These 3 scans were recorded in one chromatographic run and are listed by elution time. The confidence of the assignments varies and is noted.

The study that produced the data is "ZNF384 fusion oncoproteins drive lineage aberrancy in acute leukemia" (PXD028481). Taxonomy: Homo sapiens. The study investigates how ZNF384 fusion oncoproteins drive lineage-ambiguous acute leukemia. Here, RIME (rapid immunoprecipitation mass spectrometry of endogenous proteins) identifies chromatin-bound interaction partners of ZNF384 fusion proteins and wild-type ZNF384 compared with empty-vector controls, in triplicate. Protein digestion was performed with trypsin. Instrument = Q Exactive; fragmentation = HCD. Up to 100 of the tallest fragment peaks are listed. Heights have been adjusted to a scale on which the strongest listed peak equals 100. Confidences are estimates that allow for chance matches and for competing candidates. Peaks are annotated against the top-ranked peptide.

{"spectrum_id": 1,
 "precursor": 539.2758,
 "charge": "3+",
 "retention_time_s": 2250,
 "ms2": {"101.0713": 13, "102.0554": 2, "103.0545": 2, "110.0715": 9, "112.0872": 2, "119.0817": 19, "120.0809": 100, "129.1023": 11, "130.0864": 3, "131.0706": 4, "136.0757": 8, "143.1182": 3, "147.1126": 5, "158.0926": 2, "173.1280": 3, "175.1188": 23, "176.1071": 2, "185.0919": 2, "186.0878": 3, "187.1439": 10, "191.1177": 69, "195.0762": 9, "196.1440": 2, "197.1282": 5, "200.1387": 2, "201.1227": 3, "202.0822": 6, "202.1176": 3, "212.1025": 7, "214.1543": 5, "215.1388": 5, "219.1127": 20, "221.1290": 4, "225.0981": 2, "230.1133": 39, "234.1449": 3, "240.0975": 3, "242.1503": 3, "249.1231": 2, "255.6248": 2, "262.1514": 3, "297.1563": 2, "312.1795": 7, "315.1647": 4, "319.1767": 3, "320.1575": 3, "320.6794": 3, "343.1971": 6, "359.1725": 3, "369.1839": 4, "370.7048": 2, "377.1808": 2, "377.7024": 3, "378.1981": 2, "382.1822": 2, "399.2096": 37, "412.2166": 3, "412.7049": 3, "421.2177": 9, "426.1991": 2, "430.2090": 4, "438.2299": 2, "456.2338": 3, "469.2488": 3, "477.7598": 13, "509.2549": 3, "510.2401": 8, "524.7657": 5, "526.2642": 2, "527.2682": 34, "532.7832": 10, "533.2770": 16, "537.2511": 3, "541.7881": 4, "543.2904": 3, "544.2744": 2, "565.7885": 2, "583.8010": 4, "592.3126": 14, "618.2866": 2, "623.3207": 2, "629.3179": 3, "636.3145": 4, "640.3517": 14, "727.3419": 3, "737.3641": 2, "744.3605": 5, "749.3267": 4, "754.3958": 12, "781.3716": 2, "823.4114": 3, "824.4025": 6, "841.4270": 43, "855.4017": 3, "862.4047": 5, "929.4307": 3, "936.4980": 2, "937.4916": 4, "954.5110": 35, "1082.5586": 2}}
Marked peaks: 175.1188 [y1], 186.0878 [b2], 841.4270 [b7], 421.2177 [b7++], 954.5110 [b8], 477.7598 [b8++], 1082.5586 [b9], 541.7881 [b9++], 592.3126 [b10++], 823.4114 [b7-H2O], 824.4025 [b7-NH3], 412.2166 [b7-H2O++], 412.7049 [b7-NH3++], 936.4980 [b8-H2O], 937.4916 [b8-NH3], 469.2488 [b8-NH3++], 532.7832 [b9-H2O++], 583.8010 [b10-NH3++], 101.0713 [a1], 158.0926 [a2], 533.2770 [precursor-H2O+++], 343.1971 [int(IQT)], 102.0554 [Imm-E], 110.0715 [Imm-H], 112.0872 [Imm-R-NH3], 136.0757 [Imm-Y]
Suggested sequence: QGYIHELIQTEER
Match probability: 90%
Theoretical neutral mass: 1614.8002 Da
Bond coverage: 6 of 12
Measured neutral mass: 1614.806 Da

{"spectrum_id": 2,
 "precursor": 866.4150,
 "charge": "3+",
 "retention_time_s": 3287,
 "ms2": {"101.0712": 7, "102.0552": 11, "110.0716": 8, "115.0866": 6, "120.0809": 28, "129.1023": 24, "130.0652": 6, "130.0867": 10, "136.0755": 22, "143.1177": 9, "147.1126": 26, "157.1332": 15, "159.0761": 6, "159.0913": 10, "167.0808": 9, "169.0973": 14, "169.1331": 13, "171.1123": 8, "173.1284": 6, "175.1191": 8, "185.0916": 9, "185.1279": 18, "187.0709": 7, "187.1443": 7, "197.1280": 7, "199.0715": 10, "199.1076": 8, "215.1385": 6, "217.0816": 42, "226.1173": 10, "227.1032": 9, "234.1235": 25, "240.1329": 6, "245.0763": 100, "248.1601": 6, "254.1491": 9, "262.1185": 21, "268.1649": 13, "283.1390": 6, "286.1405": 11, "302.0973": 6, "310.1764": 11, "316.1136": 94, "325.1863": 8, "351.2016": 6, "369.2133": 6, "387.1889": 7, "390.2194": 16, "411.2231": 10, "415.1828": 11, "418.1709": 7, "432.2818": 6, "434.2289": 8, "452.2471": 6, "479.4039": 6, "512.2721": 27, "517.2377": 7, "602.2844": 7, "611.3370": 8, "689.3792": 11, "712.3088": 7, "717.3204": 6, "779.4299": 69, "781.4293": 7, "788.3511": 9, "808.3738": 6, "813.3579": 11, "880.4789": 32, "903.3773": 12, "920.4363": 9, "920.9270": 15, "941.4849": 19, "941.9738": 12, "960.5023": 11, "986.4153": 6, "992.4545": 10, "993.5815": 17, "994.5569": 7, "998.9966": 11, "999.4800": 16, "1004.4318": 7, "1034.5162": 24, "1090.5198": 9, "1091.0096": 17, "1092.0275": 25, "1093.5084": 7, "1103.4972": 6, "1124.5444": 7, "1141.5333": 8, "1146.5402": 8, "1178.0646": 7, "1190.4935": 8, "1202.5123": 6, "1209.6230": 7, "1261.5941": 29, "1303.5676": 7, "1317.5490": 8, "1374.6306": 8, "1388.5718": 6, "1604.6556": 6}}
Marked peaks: 147.1126 [y1], 432.2818 [y4], 689.3792 [y6], 960.5023 [y9], 262.1185 [b2], 129.1023 [y1-H2O], 130.0867 [y1-NH3], 418.1709 [b4-H2O], 517.2377 [b5-H2O], 234.1235 [a2], 101.0712 [Imm-Q], 102.0552 [Imm-E], 120.0809 [Imm-F]
Suggested sequence: NFSSVAASSGNTTLNGEDGVEQTAIK
Match probability: 60%
Alternative assignments: anything else (40%)
Measured neutral mass: 2596.223 Da

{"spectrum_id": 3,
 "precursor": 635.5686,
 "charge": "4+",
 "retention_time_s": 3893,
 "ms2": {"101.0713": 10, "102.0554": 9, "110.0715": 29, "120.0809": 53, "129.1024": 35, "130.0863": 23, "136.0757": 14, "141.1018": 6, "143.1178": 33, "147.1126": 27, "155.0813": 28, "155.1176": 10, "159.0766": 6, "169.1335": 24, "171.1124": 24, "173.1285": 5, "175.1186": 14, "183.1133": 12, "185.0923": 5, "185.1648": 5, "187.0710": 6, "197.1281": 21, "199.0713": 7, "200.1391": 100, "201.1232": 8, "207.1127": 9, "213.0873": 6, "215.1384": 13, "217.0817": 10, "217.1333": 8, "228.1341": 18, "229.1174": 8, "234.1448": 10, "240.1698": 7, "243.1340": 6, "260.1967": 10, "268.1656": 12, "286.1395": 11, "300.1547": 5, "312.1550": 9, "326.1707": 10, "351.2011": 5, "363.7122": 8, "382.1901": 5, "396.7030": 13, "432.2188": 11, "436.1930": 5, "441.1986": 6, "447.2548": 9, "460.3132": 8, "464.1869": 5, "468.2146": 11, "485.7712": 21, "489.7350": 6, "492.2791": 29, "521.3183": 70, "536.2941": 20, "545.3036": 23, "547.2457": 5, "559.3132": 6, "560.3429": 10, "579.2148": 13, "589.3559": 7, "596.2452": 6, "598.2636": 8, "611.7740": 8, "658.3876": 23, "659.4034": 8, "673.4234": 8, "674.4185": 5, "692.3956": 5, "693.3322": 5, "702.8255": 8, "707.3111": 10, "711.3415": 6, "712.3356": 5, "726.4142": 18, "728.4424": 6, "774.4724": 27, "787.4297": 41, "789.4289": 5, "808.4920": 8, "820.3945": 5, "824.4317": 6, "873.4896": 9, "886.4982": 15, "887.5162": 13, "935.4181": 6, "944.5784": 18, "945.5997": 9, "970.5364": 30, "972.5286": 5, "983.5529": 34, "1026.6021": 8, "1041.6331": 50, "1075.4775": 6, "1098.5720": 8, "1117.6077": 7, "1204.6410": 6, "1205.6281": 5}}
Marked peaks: 147.1126 [y1], 260.1967 [y2], 460.3132 [y4], 589.3559 [y5], 726.4142 [y6], 363.7122 [y6++], 873.4896 [y7], 970.5364 [y8], 485.7712 [y8++], 1117.6077 [y9], 1204.6410 [y10], 199.0713 [b2], 464.1869 [b4], 579.2148 [b5], 707.3111 [b6], 820.3945 [b7], 935.4181 [b8], 468.2146 [b8++], 547.2457 [b10++], 611.7740 [b11++], 129.1024 [y1-H2O], 130.0863 [y1-NH3], 1075.4775 [b10-H2O], 702.8255 [b13-H2O++], 436.1930 [a4], 300.1547 [int(IDA)], 382.1901 [int(PFH)], 598.2636 [int(PFHES)], 711.3415 [int(PFHESI)], 101.0713 [Imm-Q], 102.0554 [Imm-E], 110.0715 [Imm-H], 120.0809 [Imm-F]
Suggested sequence: [Gln->pyro-Glu]-QSQHDKIDASELSFPFHESILK
Match probability: 99%
Theoretical neutral mass: 2538.2391 Da
Bond coverage: 17 of 21
Measured neutral mass: 2538.245 Da
Further peaks fit a co-eluting peptide: NIPGITLLNVSK, 2+, precursor 634.88. Ions: 228.1341 [b2], 234.1448 [y2], 447.2548 [y4], 560.3429 [y5], 673.4234 [y6], 774.4724 [y7], 944.5784 [y9], 1041.6331 [y10]